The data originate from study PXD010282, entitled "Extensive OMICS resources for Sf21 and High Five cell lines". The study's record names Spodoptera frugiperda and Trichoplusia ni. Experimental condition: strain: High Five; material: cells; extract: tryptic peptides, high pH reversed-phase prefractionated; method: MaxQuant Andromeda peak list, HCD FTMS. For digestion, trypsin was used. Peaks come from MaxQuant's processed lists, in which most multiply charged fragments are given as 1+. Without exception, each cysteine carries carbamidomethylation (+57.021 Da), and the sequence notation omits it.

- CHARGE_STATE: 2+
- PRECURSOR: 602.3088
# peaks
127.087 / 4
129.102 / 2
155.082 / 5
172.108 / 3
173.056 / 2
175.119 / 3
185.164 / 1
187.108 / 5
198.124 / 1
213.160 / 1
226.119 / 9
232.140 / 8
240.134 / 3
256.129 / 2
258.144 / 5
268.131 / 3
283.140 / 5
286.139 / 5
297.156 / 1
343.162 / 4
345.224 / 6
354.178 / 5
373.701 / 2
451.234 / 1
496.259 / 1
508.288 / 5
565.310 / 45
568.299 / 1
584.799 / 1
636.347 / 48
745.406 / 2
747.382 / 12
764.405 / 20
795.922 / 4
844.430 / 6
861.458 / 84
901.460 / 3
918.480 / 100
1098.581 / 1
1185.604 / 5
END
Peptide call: N[Deamidated]GIGPQAGYIGR (confidence 0.98)
Theoretical neutral mass: 1202.6044 Da
Intensity explained: 92%
Bond coverage: 10 of 11
Observed mass: 1202.603 Da
Marked peaks: 918.480 is y9 | 861.458 is y8 | 636.347 is y6 | 565.310 is y5 | 764.405 is y7 | 747.382 is y7-NH3 | 226.119 is internal PQ | 232.140 is y2 | 844.430 is y8-NH3 | 345.224 is y3 | 258.144 is a3 | 283.140 is internal GPQ | 508.288 is y4 | 286.139 is b3 | 155.082 is internal GP | 354.178 is internal GPQA | 343.162 is b4 | 127.087 is internal GP-CO | 901.460 is y9-NH3 | 175.119 is y1 | 268.131 is b3-H2O | 173.056 is b2 | 297.156 is internal PQA | 451.234 is y9-NH3++ | 198.124 is internal PQ-CO